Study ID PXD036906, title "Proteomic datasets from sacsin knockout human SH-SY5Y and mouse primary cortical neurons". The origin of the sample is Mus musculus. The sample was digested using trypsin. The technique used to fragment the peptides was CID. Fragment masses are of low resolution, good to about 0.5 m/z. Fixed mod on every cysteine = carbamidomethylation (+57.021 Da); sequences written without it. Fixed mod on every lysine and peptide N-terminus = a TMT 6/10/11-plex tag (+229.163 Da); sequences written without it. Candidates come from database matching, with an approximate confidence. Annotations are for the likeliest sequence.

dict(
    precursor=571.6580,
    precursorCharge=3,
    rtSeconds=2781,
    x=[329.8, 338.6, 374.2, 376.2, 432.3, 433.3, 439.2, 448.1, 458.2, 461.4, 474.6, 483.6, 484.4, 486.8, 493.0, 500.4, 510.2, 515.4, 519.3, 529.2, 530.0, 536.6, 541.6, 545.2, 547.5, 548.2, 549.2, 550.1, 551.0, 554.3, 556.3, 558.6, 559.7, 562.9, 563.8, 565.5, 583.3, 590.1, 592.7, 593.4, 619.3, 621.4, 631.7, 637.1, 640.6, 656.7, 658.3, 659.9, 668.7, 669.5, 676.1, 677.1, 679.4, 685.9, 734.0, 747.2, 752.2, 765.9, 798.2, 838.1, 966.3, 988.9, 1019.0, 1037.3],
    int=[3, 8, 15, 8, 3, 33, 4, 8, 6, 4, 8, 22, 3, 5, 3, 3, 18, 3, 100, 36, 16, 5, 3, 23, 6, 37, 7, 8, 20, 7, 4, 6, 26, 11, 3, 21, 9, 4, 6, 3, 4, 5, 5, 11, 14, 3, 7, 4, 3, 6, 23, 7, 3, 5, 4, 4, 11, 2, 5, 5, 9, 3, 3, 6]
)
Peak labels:
y(5)++	374.2
y(1)	376.2
y(2)	433.3
y(7)++	458.2
b(8)++	483.6
y(8)++	486.8
b(9)-H2O++	510.2
b(9)++	519.3
b(3)	529.2
y(3)	548.2
y(3) M+1	549.2
b(10)++	583.3
y(10)++	592.7
y(4)	676.1
y(4) M+1	677.1
y(5)	747.2
b(6)	798.2
b(8)	966.3
b(9)	1037.3
Leading candidate: SVIPDGPAAQDGK
ID confidence: almost certain, 99%
Modifications: only the fixed ones | Error: +0.7 ppm | Share of listed intensity explained: 53% | Stretches of unproven order: S1-I3, P4-D5, P7-A8